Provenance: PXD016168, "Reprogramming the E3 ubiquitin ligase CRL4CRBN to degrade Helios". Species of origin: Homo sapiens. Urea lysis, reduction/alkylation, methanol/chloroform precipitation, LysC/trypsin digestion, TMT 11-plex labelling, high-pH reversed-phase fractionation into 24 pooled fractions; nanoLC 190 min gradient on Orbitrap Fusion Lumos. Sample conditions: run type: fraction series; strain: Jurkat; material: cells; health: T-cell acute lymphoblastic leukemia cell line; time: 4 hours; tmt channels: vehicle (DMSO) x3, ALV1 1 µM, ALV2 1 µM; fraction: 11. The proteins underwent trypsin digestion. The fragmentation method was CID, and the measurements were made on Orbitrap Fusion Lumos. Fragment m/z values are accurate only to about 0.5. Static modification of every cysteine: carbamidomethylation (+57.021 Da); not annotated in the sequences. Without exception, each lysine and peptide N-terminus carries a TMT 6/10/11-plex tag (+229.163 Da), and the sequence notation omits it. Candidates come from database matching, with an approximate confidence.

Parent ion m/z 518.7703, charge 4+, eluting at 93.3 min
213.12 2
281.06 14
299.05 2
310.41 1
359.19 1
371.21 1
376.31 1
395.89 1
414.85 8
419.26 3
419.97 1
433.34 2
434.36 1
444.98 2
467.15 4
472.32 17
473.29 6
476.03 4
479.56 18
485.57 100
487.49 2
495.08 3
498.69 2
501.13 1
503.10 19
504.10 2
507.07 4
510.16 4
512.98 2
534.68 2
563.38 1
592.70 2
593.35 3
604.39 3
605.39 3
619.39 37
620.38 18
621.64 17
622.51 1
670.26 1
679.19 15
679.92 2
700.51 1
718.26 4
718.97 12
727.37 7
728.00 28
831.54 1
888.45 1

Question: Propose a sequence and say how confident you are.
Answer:
* ELFPDGFSIHHAGM[Oxidation]LR [very strong]

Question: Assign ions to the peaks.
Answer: 414.85 -> y11+++, 419.26 -> y7++, 472.32 -> b2, 473.29 -> b2 13C, 476.03 -> y8++, 485.57 -> y13+++, 592.70 -> y10++, 619.39 -> b3, 620.38 -> b3 13C, 621.64 -> y11++, 679.19 -> y12++, 727.37 -> y13++

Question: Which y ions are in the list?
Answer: y7, y8, y10, y11, y12 and y13.

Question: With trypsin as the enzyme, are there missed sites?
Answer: No, none.